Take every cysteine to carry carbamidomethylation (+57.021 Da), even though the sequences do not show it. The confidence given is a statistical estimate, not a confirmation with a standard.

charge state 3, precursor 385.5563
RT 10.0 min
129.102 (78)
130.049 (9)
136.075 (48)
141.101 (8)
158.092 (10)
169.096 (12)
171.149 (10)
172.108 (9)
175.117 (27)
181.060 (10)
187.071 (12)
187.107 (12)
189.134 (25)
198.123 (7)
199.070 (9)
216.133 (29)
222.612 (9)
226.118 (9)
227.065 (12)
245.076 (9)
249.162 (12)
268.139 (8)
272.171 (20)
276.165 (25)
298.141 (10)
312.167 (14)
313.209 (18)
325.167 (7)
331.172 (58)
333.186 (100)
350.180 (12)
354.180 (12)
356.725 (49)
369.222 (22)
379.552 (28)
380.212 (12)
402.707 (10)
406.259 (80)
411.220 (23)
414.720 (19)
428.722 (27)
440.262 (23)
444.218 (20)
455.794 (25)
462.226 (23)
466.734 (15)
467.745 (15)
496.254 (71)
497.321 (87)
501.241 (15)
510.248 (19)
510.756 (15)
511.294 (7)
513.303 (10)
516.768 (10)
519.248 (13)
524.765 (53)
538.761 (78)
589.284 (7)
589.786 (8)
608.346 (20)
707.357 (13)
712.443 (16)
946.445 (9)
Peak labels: 175.117 (y1+) | 272.171 (y2+) | 497.321 (y4+) | 249.162 (y4++) | 313.209 (y5++) | 712.443 (y6+) | 356.725 (y6++) | 406.259 (y7++) | 455.794 (y8++) | 513.303 (y9++) | 245.076 (b2+) | 158.092 (y1-NH3+) | 227.065 (b2-H2O+) | 379.552 (parent-H2O+++)
Sequence: EDVVSKPKPR (99%)
PTMs: none | Share of listed intensity explained: 27% | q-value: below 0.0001 | Protein match: DNA topoisomerase 2 top-2 (top-2, Q23670) | Taxon: Caenorhabditis elegans | Measured neutral mass: 1153.647 Da

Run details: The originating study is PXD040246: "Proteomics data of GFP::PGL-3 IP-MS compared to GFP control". The sample was sourced from Caenorhabditis elegans. Conditions of this sample: material: embryos; treatment: heat stress (26 °C); extract: GFP-Trap immunoprecipitation. Digestion enzyme: trypsin. Spectra were acquired by HCD fragmentation; the instrument was Orbitrap Exploris 480.